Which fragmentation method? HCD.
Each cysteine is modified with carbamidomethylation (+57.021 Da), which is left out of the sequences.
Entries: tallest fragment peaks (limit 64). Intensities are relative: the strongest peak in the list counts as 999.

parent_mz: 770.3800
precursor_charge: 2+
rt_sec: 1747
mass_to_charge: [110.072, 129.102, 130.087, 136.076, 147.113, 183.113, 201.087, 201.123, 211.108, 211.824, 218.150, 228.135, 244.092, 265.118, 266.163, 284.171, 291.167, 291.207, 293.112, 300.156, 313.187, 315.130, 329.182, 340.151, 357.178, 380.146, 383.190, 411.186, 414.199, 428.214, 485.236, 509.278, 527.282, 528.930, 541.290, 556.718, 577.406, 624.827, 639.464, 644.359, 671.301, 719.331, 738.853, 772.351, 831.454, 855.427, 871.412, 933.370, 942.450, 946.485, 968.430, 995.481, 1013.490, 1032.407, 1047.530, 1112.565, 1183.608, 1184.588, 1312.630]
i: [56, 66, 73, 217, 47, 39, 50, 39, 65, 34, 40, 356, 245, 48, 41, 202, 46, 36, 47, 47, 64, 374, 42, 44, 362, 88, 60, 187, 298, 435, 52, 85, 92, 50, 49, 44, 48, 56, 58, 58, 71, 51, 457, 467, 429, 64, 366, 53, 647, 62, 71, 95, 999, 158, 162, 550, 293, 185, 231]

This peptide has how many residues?
Residues: 14.

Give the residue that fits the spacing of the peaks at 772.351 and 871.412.
The separation is 99.061, consistent with valine (V) at residue mass 99.068.

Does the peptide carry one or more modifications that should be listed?
None.

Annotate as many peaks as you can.
1013.490 y9 | 942.450 y8 | 1112.565 y10 | 772.351 y6 | 428.214 b4 | 315.130 NEA internal | 871.412 y7 | 357.178 b3 | 228.135 b2 | 414.199 NEAV internal | 1183.608 y11 | 244.092 NE internal | 1312.630 y12 | 284.171 y2 | 411.186 b4-NH3 | 995.481 y9-H2O | 527.282 b5 | 509.278 b5-H2O | 130.087 y1-NH3 | 671.301 y5 | 129.102 y1-H2O | 211.108 b2-NH3 | 313.187 AVAA internal | 110.072 immonium H | 201.087 EA internal | 147.113 y1 | 300.156 EAV internal | 340.151 b3-NH3 | 329.182 a3 | 266.163 y2-H2O | 201.123 VT internal | 183.113 VT-H2O internal

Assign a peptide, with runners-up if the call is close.
INEAVAAVTEEEHK
Confidence in the match: highly likely, 90%

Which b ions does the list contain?
b2, b3, b4 and b5.

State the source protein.
Cytosolic non-specific dipeptidase (CNDP2, Q96KP4), residues 262 to 275.

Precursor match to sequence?
From the calculated m/z, 770.3861, an error of -7.9 ppm follows.

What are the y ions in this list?
y1, y2, y5, y6, y7, y8, y9, y10, y11 and y12.